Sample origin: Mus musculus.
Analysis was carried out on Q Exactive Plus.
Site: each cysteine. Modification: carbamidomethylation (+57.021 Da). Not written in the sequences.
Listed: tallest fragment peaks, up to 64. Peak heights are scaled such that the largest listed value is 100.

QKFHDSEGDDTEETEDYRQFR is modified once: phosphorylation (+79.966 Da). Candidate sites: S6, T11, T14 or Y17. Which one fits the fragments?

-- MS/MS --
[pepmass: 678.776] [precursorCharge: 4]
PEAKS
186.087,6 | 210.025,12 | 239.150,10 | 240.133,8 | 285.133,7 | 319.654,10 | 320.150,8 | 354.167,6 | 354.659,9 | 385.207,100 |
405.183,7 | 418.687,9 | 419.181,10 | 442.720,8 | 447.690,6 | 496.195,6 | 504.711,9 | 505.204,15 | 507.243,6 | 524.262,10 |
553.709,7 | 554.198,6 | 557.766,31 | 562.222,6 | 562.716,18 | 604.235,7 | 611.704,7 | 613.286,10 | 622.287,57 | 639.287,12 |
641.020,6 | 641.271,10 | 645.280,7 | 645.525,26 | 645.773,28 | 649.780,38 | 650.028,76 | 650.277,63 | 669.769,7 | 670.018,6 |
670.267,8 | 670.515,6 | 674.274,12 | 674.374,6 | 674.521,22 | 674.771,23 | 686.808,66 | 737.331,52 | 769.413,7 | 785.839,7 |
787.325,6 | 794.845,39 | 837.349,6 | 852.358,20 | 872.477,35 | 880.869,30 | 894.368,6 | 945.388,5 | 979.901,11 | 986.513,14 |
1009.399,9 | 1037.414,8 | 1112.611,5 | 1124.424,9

The modification must be on S6, not on T11, to fit y11++ at 737.331, y12++ at 794.845 and y14++ at 880.869. y9++ at 622.287, y10++ at 686.808 and y11++ at 737.331 can be matched with the modification on S6, but not with it on T14. Ion evidence (y5++ at 385.207, y9++ at 622.287 and y10++ at 686.808) fits S6, not Y17. The site is S6: QKFHDS[+79.9663]EGDDTEETEDYRQFR.

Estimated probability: 99%
Peaks accounted for:
| m/z | ion |
|---|---|
| 769.413 | y5+ |
| 385.207 | y5++ |
| 442.720 | y6++ |
| 507.243 | y7++ |
| 557.766 | y8++ |
| 622.287 | y9++ |
| 686.808 | y10++ |
| 737.331 | y11++ |
| 794.845 | y12++ |
| 852.358 | y13++ |
| 880.869 | y14++ |
| 945.388 | y15++ |
| 613.286 | y9-H2O++ |
| 785.839 | y12-H2O++ |
| 979.901 | y16-H3PO4++ |
| 1037.414 | y17-H3PO4++ |
| 239.150 | b2-H2O+ |
| 240.133 | b2-NH3+ |
| 524.262 | b4-NH3+ |
| 639.287 | b5-NH3+ |
| 319.654 | b5-H2O++ |
| 320.150 | b5-NH3++ |
| 611.704 | b10-NH3++ |
| 674.274 | p-H2O++++ |
| 674.521 | p-NH3++++ |
| 285.133 | int(FH) |
| 674.771 | p-NH3++++ 13C |